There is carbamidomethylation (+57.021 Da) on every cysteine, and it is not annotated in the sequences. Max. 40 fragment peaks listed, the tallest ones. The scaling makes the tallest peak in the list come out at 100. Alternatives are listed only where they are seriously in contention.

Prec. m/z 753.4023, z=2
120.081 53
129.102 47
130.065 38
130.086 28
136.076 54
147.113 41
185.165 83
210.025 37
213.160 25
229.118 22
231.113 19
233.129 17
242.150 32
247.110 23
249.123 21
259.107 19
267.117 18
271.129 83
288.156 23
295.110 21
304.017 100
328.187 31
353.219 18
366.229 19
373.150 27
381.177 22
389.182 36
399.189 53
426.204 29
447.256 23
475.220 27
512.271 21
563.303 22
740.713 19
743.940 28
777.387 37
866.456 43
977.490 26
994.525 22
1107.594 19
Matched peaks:
147.113	y1 +K
563.303	y5
866.456	y8 +GFV
994.525	y9 +Q
1107.594	y10 +L
271.129	b2 +(fo)-EL
399.189	b3 +Q
512.271	b4 +L
129.102	y1-H2O
130.086	y1-NH3
977.490	y9-NH3
381.177	b3-H2O
120.081	Imm-F
Match: (fo)-ELQLQGFVDTVTK
Certainty: 0.90
PTMs: formylation on the N-terminus
Cleavages seen: 6 of 12
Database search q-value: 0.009
Protein's organism: Homo sapiens
Neutral mass: 1504.790 Da

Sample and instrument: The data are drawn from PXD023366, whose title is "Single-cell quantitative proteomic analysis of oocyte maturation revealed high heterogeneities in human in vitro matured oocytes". The sample analysed here came from Homo sapiens. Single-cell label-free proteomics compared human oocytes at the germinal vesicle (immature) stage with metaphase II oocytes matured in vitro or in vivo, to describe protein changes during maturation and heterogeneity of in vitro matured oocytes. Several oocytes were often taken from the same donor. Conditions of this sample: material: oocyte (single cell); time: metaphase II; treatment: in vitro maturation. Proteolysis: trypsin. Setup: Q Exactive HF, HCD.